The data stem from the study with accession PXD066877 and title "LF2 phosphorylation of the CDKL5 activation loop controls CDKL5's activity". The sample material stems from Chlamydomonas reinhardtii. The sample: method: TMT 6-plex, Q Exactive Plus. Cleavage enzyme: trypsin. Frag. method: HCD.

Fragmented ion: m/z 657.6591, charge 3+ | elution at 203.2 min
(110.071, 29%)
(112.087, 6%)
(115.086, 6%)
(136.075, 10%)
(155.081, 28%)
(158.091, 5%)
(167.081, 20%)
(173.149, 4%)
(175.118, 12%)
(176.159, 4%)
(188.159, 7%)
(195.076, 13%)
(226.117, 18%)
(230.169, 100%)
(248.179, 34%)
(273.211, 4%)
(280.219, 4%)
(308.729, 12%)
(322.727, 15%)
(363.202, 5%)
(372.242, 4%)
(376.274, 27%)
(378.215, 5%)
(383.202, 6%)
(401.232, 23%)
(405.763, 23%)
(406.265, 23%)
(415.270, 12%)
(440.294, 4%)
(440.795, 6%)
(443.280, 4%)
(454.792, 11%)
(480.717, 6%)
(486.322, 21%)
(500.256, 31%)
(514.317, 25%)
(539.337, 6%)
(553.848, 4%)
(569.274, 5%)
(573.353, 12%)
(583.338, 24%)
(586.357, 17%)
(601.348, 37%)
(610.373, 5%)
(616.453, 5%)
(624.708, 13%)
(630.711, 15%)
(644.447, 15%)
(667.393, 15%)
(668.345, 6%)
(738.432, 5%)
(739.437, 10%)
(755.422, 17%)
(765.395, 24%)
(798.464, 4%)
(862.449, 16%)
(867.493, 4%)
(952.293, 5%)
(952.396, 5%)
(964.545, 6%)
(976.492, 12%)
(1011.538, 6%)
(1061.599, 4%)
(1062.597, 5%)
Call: (tmt)-GNLSPGAAGGPPVS(ph)PGNGR
P(correct): 99%
PTMs: a TMT 6/10/11-plex tag on the N-terminus and phosphorylation on S14 | Elemental formula: C77[13C]4H133N25[15N]O29P | Intensity explained: 48% | Bonds covered: 7 of 18 | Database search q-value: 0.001 | From protein: Uncharacterized protein (CHLRE_10g440550v5, A0A2K3DAH4) | Organism: Chlamydomonas reinhardtii | Order not shown by the fragments: G1-N2, P5-G6, A7-G10, P11-S14, P15-G18
Matched peaks: cleaved tag (230.169); b4 (601.348); y5 (500.256); b3 (514.317); b4-H2O (583.338); y8-H3PO4 (765.395); b2 (401.232); a3 (486.322); int PGA (226.117); b6 (755.422); y9-H3PO4 (862.449); a4 (573.353); y11-H3PO4 (976.492); y1 (175.118); y8-H3PO4++ (383.202); b10 (1011.538); y9++ (480.717); Imm-R-NH3 (112.087); y7-H3PO4 (668.345); y1-NH3 (158.091); y6-H3PO4 (569.274)